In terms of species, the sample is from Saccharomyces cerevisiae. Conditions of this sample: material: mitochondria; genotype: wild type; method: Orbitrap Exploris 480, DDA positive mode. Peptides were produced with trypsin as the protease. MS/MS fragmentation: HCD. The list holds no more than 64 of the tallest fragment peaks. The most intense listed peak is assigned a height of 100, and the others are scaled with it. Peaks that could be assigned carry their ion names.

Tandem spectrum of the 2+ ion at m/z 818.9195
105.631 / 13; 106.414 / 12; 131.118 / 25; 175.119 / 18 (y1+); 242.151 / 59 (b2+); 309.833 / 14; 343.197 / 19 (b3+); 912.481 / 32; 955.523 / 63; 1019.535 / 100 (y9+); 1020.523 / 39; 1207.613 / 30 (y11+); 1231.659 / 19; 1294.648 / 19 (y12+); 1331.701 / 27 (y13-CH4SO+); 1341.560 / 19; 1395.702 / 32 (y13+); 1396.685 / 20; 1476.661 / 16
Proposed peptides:
* LQTSSTPTTAM[+15.9949]EVVR (prob. 90%)
Mods: oxidation on M11 | Elemental formula: C67H117N19O26S | Calculated mass: 1635.8138 Da | Precursor mass error: +6.5 ppm | Explained intensity: 53% | Bond coverage: 5 of 14 | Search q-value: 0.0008 | Taxon: Saccharomyces cerevisiae | Observed mass: 1635.824 Da